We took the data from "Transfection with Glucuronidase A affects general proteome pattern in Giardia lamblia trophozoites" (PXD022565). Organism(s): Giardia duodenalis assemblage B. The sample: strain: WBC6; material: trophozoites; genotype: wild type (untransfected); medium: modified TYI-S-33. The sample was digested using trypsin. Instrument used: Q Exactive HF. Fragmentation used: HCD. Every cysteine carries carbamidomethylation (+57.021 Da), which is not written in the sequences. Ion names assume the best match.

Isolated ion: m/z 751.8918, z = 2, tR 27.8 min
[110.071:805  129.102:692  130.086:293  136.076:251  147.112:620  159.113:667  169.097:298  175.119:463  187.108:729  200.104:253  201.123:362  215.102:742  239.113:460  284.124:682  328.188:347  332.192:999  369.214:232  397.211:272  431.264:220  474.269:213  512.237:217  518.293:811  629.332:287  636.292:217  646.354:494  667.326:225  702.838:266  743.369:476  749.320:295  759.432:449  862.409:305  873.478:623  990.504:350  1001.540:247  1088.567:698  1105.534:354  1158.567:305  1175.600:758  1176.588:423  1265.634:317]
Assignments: 147.112 -> y1, 332.192 -> y3, 431.264 -> y4, 518.293 -> y5, 646.354 -> y6, 759.432 -> y7, 873.478 -> y8, 1001.540 -> y9, 1088.567 -> y10, 1175.600 -> y11, 215.102 -> b2, 328.188 -> b3, 129.102 -> y1-H2O, 130.086 -> y1-NH3, 629.332 -> y6-NH3, 1158.567 -> y11-NH3, 397.211 -> b4-H2O, 187.108 -> a2, 201.123 -> LS internal
Suggested sequence: VDLSSQNLQSVGQK
Estimated confidence: 0.99
Calculated monoisotopic mass: 1501.7736 Da; Error: -3.1 ppm; Explained intensity: 56%; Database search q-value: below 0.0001; Protein match: Uncharacterized protein (QR46_3589, A0A132NQP2); Residues: 132-145; Order not shown by the fragments: V1-D2, G12-Q13